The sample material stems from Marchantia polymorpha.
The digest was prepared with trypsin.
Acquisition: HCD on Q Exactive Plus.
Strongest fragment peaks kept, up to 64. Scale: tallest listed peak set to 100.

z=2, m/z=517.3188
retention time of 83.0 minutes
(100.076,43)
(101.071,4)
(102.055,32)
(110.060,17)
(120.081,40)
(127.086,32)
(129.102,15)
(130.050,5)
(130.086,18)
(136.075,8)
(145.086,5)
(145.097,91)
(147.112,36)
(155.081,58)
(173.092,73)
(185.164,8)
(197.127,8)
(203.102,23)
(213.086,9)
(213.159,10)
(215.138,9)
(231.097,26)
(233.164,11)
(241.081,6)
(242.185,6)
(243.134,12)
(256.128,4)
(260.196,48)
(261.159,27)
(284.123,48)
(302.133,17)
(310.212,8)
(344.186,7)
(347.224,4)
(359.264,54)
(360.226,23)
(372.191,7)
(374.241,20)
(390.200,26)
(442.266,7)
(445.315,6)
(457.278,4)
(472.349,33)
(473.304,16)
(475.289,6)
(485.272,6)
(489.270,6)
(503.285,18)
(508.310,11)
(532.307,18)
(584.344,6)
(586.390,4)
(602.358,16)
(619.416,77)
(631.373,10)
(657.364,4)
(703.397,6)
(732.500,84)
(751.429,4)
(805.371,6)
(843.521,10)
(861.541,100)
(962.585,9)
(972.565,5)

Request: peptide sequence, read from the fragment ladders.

The precursor at m/z 517.3188 with charge 2+ has a neutral mass of 1032.623 Da.

Series: y; read from: C-terminus; start: water plus a proton (19.018):
y1 147.112: +128.094 = K
y2 260.196: +113.084 = L/I
y3 359.264: +99.068 = V
y4 472.349: +113.085 = L/I
y5 619.416: +147.067 = F
y6 732.500: +113.084 = L/I
y7 861.541: +129.041 = E
y8 962.585: +101.044 = T
From: last y ion; to: whole peptide (MH+); difference: 71.05 = A

b ions in order from the N-terminus, measured from a proton (1.007):
b2 173.092: +172.085 = perhaps A + T (order unknown)
b3 302.133: +129.041 = E

The matched peptide is ATELFIVLK, calculated mass 1032.622 Da. The ladders do not distinguish L from I.

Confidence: 99%
Labelled peaks: 102.055 Imm-E; 120.081 Imm-F; 129.102 y1-H2O; 130.086 y1-NH3; 145.097 a2; 147.112 y1; 155.081 b2-H2O; 173.092 b2; 185.164 int(IV-CO); 203.102 int(TE-CO); 213.086 int(TE-H2O); 213.159 int(IV); 215.138 int(EL-CO); 231.097 int(TE); 233.164 int(LF-CO); 242.185 y2-H2O; 243.134 int(EL); 260.196 y2; 261.159 int(LF); 284.123 b3-H2O; 302.133 b3; 310.212 y5++; 359.264 y3; 360.226 int(FIV); 372.191 int(ELF-H2O); 374.241 int(LFI); 390.200 int(ELF); 472.349 y4; 503.285 int(ELFI); 508.310 p-H2O++; 619.416 y5; 657.364 b6-H2O; 732.500 y6; 861.541 y7; 962.585 y8